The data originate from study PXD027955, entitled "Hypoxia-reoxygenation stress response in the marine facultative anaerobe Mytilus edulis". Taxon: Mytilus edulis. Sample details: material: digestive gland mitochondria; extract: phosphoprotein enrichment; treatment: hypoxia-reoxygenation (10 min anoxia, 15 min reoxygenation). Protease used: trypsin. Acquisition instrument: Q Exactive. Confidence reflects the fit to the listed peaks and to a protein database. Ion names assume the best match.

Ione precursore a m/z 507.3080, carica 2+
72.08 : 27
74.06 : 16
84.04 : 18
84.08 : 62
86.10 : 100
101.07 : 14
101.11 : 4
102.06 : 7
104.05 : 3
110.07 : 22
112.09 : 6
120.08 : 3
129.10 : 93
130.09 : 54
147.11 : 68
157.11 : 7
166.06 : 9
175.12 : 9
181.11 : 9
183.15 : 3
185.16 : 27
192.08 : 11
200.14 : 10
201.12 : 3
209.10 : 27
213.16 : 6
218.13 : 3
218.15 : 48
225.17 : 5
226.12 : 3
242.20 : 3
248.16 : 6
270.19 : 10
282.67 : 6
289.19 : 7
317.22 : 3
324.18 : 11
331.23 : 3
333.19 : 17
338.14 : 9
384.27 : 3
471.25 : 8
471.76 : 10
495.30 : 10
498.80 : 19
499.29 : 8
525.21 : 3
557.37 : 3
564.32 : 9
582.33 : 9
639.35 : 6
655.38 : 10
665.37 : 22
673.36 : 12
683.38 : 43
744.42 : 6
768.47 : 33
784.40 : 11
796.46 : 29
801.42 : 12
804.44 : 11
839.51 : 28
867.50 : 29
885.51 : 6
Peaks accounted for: 147.11 (y1), 218.15 (y2), 331.23 (y3), 744.42 (y7), 270.19 (b2), 495.30 (b4), 248.16 (b4^2), 582.33 (b5), 683.38 (b6), 796.46 (b7), 867.50 (b8), 129.10 (y1-H2O), 130.09 (y1-NH3), 200.14 (y2-H2O), 201.12 (y2-NH3), 564.32 (b5-H2O), 282.67 (b5-H2O^2), 665.37 (b6-H2O), 333.19 (b6-H2O^2), 242.20 (a2), 655.38 (a6), 768.47 (a7), 839.51 (a8), 498.80 (precursor-NH3^2), 226.12 (internal-PQ), 74.06 (imm(T)), 84.04 (imm(Q-NH3)), 84.08 (imm(K-NH3)), 86.10 (imm(L/I)), 101.07 (imm(Q)), 101.11 (imm(K)), 112.09 (imm(R-NH3))
Peptide: RIPQSTLAK
Match probability: 99%
Formula: C44H80N14O13
Precursor error: -1.5 ppm
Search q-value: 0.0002
Protein: Vacuolar proton pump subunit B (MEDL_8795, A0A8S3QEM3)
Protein's organism: Mytilus edulis